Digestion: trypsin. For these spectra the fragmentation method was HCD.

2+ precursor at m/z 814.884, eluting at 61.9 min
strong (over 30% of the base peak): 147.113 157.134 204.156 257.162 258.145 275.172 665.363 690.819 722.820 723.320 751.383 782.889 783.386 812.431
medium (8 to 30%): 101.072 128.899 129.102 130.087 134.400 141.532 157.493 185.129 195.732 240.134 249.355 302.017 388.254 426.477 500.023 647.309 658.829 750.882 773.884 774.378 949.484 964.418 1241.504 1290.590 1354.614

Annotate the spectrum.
{"147.113": "y1", "275.172": "y2", "388.254": "y3", "665.363": "y6", "812.431": "y7", "949.484": "y8", "722.820": "y12++", "185.129": "b2", "964.418": "b8", "1241.504": "b11", "1354.614": "b12", "129.102": "y1-H2O", "130.087": "y1-NH3", "257.162": "y2-H2O", "258.145": "y2-NH3", "690.819": "y12-CH4SO++", "1290.590": "b12-CH4SO", "157.134": "a2", "782.889": "p-CH4SO++", "101.072": "imm Q", "723.320": "y12++ iso1", "783.386": "p-CH4SO++ iso1"}

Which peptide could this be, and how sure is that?
1. ALSNM(ox)M(ox)HFGGYIQK (high)

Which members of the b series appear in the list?
b2, b8, b11 and b12.

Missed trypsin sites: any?
Zero missed sites.

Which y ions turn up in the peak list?
y1, y2, y3, y6, y7, y8 and y12.

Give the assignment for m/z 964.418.
That peak, m/z 964.418, is b8: the first 8 residues (ALSNMMHF), charge 1+.